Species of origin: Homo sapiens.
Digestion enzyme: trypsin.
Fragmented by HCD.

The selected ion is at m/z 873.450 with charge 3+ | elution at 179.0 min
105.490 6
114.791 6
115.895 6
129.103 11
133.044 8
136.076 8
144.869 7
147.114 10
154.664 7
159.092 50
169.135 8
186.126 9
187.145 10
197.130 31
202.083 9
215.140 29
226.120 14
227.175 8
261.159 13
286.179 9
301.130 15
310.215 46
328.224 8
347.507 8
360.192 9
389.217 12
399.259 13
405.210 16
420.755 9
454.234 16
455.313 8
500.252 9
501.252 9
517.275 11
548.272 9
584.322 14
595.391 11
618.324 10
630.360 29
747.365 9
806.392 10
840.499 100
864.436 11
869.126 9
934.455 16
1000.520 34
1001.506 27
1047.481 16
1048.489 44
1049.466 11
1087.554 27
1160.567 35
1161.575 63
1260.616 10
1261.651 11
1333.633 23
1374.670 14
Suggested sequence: LTLAPVYTSPQ[+0.9840]LDMSC[+57.0215]PLLQQNK
Confidence: 0.95
Close rivals: n/a
PTMs: deamidation on Q11 and carbamidomethylation on C16 | Molecular formula: C115H188N28O37S2 | Calculated mass: 2617.3132 Da | Explained intensity: 49% | Bond coverage: 13 of 22 | From protein: Nuclear pore membrane glycoprotein 210 (NUP210, Q8TEM1) | Protein positions: 752-774 | Measured neutral mass: 2617.328 Da | Residues the ladder does not order: L1-T2, P5-V6, Y7-L12, D13-M14, P17-L18
Explained peaks:
y1-18: 129.10
C(cam) immonium: 133.04
Y immonium: 136.08
y1: 147.11
a2: 187.15
b2-18: 197.13
b2: 215.14
int LL: 227.18
y2: 261.16
int TLA: 286.18
b3-18: 310.22
b3: 328.22
int PVY: 360.19
y3: 389.22
b4: 399.26
y7^2+: 420.76
y4-17: 500.25
y4: 517.28
int PVYTS: 548.27
b6: 595.39
y5: 630.36
y7: 840.50
y8: 1000.52
y9: 1087.55
y11: 1333.63